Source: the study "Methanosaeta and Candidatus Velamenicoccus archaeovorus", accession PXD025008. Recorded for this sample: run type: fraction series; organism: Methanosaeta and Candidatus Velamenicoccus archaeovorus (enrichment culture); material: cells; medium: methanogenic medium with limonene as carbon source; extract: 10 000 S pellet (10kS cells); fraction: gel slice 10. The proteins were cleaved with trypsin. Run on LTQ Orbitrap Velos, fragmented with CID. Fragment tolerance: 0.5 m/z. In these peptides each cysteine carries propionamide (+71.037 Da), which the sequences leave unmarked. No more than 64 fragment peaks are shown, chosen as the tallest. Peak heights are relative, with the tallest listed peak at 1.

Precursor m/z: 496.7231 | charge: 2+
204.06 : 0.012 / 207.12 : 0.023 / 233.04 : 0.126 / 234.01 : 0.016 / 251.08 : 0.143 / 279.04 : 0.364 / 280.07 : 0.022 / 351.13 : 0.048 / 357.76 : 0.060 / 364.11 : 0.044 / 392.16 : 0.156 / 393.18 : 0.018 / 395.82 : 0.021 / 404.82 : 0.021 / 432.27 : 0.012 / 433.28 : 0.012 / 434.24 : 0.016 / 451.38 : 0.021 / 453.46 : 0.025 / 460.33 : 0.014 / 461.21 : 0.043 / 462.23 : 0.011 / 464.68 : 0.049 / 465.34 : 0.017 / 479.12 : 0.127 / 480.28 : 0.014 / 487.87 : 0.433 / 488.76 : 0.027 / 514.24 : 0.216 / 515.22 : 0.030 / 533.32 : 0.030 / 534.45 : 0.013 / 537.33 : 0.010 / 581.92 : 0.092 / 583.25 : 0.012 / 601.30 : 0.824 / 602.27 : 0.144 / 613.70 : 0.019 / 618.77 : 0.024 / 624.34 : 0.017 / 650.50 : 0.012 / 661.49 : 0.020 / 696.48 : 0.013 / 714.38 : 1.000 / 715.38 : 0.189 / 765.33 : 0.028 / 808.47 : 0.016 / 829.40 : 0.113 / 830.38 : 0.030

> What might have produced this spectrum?
YDISYM[Oxidation]GK [almost certain]

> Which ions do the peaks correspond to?
y3: 351.13
y4: 514.24
y5: 601.30
y6: 714.38
y6(2+): 357.76
y7: 829.40
b2: 279.04
b3: 392.16
b4: 479.12
b4-H2O: 461.21
a2: 251.08
a3: 364.11
precursor-H2O(2+): 487.87
b3 iso1: 393.18
b4-H2O iso1: 462.23
b4 iso1: 480.28
y4 iso1: 515.22
y5 iso1: 602.27
y6 iso1: 715.38
y7 iso1: 830.38